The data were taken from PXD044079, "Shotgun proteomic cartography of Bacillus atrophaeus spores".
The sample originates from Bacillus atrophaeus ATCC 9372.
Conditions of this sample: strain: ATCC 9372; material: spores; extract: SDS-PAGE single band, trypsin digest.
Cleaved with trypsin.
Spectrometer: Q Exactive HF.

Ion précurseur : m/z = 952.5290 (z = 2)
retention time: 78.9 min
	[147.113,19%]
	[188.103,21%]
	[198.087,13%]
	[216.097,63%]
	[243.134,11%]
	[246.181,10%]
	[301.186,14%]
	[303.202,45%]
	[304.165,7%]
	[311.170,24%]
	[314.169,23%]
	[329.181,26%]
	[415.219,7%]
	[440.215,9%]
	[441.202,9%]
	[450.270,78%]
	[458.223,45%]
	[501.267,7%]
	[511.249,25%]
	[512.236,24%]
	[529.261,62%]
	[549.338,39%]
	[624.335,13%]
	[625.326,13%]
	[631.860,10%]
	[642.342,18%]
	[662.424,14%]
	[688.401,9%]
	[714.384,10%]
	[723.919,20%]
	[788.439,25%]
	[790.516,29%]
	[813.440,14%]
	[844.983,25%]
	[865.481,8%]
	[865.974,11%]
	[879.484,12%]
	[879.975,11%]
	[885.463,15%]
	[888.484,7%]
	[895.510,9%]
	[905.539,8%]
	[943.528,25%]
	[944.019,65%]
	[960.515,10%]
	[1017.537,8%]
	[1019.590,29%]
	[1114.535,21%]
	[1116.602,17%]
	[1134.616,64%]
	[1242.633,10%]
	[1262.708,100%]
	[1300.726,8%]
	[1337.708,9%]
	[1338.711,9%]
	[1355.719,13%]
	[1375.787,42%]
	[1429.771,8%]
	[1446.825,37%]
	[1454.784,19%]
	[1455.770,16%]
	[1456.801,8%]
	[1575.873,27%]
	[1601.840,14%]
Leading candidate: NTLEAIKDNDKIVFGVK
Probability correct: 0.99
Other contenders: none
Calculated mass: 1903.0415 Da; Error: +1.0 ppm; Bond coverage: 16 of 16; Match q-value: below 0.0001; From protein: Glutamine ABC transporter (Glutamine-binding lipoprotein) (BATR1942_11435, A0ABM5LZH1); Species: Bacillus atrophaeus
Identified fragments: 147.11 [y1 +K] | 246.18 [y2 +V] | 303.20 [y3 +G] | 450.27 [y4 +F] | 549.34 [y5 +V] | 662.42 [y6 +I] | 790.52 [y7 +K] | 905.54 [y8 +D] | 1019.59 [y9 +N] | 1134.62 [y10 +D] | 1262.71 [y11 +K] | 631.86 [y11++] | 1375.79 [y12 +I] | 688.40 [y12++] | 1446.83 [y13 +A] | 723.92 [y13++] | 1575.87 [y14 +E] | 788.44 [y14++] | 844.98 [y15++ +L] | 895.51 [y16++ +T] | 216.10 [b2 +NT] | 329.18 [b3 +L] | 458.22 [b4 +E] | 529.26 [b5 +A] | 642.34 [b6 +I] | 885.46 [b8 +KD] | 1114.54 [b10 +ND] | 1242.63 [b11 +K] | 1355.72 [b12 +I] | 1454.78 [b13 +V] | 1601.84 [b14 +F] | 879.48 [b16++ +GV] | 1116.60 [y10-H2O] | 198.09 [b2-H2O] | 311.17 [b3-H2O] | 440.22 [b4-H2O] | 441.20 [b4-NH3] | 511.25 [b5-H2O] | 512.24 [b5-NH3] | 624.34 [b6-H2O] | 1337.71 [b12-H2O] | 188.10 [a2] | 301.19 [a3] | 501.27 [a5] | 943.53 [precursor-H2O++] | 944.02 [precursor-NH3++] | 243.13 [int(LE)] | 304.17 [int(VFG)] | 314.17 [int(LEA)] | 415.22 [int(TLEA)] | 1338.71 [b12-H2O iso1]